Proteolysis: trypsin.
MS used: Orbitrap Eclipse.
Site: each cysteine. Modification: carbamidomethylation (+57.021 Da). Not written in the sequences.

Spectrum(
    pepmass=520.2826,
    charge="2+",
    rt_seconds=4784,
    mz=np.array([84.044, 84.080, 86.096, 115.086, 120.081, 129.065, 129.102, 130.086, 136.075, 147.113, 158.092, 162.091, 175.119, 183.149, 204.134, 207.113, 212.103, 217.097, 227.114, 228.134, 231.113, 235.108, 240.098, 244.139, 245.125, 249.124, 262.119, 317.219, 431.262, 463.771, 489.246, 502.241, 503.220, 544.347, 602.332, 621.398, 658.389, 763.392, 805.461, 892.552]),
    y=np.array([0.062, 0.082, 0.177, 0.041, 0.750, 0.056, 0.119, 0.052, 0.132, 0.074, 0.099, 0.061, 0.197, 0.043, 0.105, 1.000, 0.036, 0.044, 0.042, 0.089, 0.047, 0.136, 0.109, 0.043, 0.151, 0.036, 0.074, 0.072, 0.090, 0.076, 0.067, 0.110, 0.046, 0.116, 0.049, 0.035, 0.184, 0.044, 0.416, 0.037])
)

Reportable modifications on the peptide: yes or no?
No modifications to list.

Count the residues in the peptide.
Its length is 9 residues.

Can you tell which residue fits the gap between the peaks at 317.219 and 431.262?
With a residue mass of 114.043, asparagine (N) matches the gap of 114.043.

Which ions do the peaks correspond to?
207.113,a2
120.081,Imm-F
805.461,y7
658.389,y6
86.096,Imm-L/I
235.108,b2
129.102,y1-H2O
544.347,y5
204.134,y2
431.262,y4
228.134,NL internal
84.080,Imm-K-NH3
262.119,FN internal
147.113,y1
317.219,y3
489.246,FNLN internal
130.086,y1-NH3
217.097,b2-H2O

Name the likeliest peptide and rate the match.
SFFNLNIGK
Probability correct: 99%

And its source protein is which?
DUF3598 domain-containing protein (KIW84_011804, A0A9D5GVJ3, Pisum sativum), residues 71 to 79.